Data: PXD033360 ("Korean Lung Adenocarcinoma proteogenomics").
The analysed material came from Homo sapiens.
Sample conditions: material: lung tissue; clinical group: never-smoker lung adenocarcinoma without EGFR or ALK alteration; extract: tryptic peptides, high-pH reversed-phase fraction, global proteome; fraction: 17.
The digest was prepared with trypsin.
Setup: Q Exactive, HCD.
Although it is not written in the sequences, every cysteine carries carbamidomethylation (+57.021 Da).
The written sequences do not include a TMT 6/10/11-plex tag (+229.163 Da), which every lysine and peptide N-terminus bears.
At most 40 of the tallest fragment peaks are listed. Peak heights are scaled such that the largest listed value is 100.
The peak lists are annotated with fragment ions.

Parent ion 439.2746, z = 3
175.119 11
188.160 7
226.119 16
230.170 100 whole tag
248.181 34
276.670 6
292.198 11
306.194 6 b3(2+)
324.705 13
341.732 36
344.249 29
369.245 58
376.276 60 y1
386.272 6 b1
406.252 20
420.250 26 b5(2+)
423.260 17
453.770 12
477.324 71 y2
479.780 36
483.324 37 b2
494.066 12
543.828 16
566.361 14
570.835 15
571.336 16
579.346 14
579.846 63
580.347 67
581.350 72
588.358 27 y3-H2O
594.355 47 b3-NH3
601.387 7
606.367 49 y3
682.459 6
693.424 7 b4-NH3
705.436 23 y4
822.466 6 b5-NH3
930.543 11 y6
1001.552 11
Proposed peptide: RPQVETK (confidence 99%)
Mods: only the fixed ones
Matched intensity: 44%
Measured neutral mass: 1314.802 Da
Order taken from the database: none